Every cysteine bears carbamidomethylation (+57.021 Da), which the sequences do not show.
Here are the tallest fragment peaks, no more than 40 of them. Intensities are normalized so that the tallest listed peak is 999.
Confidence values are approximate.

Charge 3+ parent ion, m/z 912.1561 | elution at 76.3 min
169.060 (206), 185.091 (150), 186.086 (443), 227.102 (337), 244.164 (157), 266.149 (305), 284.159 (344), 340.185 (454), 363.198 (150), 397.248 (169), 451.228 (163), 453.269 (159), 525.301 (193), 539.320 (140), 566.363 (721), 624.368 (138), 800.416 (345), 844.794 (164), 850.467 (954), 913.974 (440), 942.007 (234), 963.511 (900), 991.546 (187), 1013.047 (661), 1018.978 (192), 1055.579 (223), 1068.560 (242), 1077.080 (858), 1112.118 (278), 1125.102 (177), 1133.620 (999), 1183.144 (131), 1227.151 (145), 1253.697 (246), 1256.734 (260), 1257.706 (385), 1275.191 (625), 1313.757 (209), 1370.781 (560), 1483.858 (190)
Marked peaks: {"363.20": "y3 +STR", "800.42": "y13++", "913.97": "y15++ +NL", "963.51": "y16++ +V", "1013.05": "y17++ +V", "1077.08": "y18++ +Q", "1133.62": "y19++ +L", "1183.14": "y20++ +V", "1275.19": "y22++ +PS", "850.47": "y22+++", "186.09": "b2 +GQ", "1068.56": "y18-NH3++", "1125.10": "y19-NH3++", "169.06": "b2-NH3", "451.23": "b5-H2O", "185.09": "int(PS)", "266.15": "int(PSV-H2O)", "284.16": "int(PSV)", "525.30": "int(PSVLQ)", "624.37": "int(PSVLQV)"}
Sequence: GQPSVLQVVNLPIVERPVCK(carb)DSTR, probability 30%
Measured neutral mass: 2733.446 Da

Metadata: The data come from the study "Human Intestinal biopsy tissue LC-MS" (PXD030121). The biological source of the sample is Homo sapiens. Conditions of this sample: material: colon biopsy tissue; clinical group: severe ulcerative colitis; treatment: none (no infliximab history). The digesting enzyme was trypsin. Fragmentation was carried out by HCD, with Orbitrap Exploris 480 as the instrument.